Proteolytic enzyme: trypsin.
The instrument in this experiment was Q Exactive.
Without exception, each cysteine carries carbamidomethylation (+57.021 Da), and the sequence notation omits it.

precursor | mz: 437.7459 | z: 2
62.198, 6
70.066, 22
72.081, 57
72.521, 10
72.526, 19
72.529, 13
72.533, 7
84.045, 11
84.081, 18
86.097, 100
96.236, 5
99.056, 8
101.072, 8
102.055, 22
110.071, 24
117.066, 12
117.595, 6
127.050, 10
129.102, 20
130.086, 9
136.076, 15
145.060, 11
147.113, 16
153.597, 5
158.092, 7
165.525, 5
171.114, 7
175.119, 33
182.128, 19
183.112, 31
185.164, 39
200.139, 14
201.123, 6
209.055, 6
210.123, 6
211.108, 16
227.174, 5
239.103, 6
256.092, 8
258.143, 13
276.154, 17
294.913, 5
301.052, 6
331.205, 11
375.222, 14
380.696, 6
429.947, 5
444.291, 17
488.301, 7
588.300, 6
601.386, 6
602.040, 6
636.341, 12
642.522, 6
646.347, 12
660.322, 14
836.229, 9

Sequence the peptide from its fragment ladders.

Precursor neutral mass is 873.477 Da (m/z 437.7459, charge state 2+).

y series, C-terminal end first, starting from the mass of water plus a proton (19.018):
y1 147.113: +128.095 = K
y2 276.154: +129.041 = E
y3 375.222: +99.068 = V
y4 488.301: +113.079 = L/I
y5 601.386: +113.085 = L/I
From the final y ion to the whole peptide (MH+): 273.10 = perhaps C(+57.02) + L/I, or S + W (order unknown)

These steps get as far as [273.10]LLVEK, leaving the gaps open. L is written for L/I.

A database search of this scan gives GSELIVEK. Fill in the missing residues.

273.10: GSE, 273.096 by calculation
Calculated mass 873.481 Da; observed 873.477 Da.

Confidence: very high, 99%
Marked peaks:
72.08 V immonium
84.05 E-H2O immonium
84.08 K-NH3 immonium
86.10 L/I immonium
102.06 E immonium
117.07 a2
127.05 b2-H2O
129.10 y1-H2O
130.09 y1-NH3
145.06 b2
147.11 y1
256.09 b3-H2O
258.14 y2-H2O
276.15 y2
375.22 y3
488.30 y4
601.39 y5